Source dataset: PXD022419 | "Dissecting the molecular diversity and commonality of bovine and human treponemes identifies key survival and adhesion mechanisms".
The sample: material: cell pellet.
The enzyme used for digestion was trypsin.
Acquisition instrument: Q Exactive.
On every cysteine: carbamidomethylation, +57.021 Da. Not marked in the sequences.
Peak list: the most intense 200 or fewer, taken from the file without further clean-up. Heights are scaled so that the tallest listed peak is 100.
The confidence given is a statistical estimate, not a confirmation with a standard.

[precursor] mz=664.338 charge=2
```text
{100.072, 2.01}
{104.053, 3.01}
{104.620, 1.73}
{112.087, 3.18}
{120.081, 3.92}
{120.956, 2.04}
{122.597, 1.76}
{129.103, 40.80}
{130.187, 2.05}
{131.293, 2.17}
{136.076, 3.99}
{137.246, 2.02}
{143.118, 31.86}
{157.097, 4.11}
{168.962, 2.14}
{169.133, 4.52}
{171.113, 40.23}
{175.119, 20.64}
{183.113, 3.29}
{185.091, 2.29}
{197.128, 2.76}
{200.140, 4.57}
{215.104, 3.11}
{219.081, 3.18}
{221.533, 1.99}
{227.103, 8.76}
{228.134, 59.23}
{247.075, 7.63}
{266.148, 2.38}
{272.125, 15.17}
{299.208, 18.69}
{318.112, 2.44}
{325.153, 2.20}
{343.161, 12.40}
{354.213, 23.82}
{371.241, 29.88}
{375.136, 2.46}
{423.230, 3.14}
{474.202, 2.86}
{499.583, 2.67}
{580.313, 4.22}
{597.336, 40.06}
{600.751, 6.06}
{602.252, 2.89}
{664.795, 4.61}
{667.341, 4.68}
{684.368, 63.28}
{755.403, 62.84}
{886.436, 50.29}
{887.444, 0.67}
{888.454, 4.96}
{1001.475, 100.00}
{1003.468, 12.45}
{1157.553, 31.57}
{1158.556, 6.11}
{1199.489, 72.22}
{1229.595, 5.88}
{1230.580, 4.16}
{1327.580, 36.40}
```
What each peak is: 175.119 y_1; 371.241 y_3; 597.336 y_5; 684.368 y_6; 755.403 y_7; 886.436 y_8; 1001.475 y_9; 1157.553 y_11; 171.113 b_2; 228.134 b_3; 354.213 y_3-NH3; 580.313 y_5-NH3; 667.341 y_6-NH3; 143.118 a_2; 200.140 a_3; 129.103 internal GV-CO; 157.097 internal GV; 169.133 internal PV-CO; 185.091 internal SP; 197.128 internal PV; 215.104 internal VD; 219.081 internal DM-CO; 227.103 internal PE; 247.075 internal DM; 272.125 internal GVD; 318.112 internal DMA; 343.161 internal AGVD; 104.053 imm(M); 112.087 imm(R-NH3); 887.444 y_8 13C; 1158.556 y_11 13C
First choice: VAGVDMASPEPVR (prob. 0.99)
Elemental formula: C56H94N16O19S | Calculated monoisotopic mass: 1326.6602 Da | Share of listed intensity explained: 76% | Observed mass: 1326.661 Da | Order not shown by the fragments: V1-A2, P9-E10, P11-V12